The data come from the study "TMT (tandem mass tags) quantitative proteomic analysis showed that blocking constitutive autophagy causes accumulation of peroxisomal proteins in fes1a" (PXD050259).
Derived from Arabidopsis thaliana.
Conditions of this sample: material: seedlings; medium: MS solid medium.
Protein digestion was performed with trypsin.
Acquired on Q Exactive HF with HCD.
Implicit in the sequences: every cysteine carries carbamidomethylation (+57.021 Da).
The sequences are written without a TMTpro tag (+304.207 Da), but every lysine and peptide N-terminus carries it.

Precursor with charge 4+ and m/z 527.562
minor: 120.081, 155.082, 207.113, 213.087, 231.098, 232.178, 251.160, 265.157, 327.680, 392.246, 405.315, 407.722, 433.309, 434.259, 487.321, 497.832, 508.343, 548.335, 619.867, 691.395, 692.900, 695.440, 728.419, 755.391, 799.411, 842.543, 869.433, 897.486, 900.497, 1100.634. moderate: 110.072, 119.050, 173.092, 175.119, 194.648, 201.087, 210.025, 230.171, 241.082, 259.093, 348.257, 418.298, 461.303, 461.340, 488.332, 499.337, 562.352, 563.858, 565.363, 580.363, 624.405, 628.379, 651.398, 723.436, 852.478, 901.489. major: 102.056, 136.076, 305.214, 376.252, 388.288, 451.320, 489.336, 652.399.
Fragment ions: 102.056: immonium E, 136.076: immonium Y, 173.092: internal AE-CO, 201.087: internal AE, 231.098: internal EE-CO, 241.082: internal EE-H2O, 259.093: internal EE, 305.214: tag ion, 348.257: a1, 376.252: b1, 461.340: a2, 489.336: b2, 499.337: y3++, 548.335: y2-NH3, 562.352: internal EK, 563.858: y4++, 565.363: y2, 619.867: y5-NH3++, 624.405: a3, 628.379: y5++, 652.399: b3, 691.395: internal EEK, 692.900: y6++, 695.440: a4, 723.436: b4, 728.419: y7++, 852.478: b5
Proposed peptide: ALYAEEEKKN
Confidence: 0.99
Formula: C76[13C]21H158N16[15N]6O28
Theoretical neutral mass: 2106.2143 Da
Matched intensity: 71%
Neutral mass: 2106.219 Da
Residues the ladder does not order: K9-N10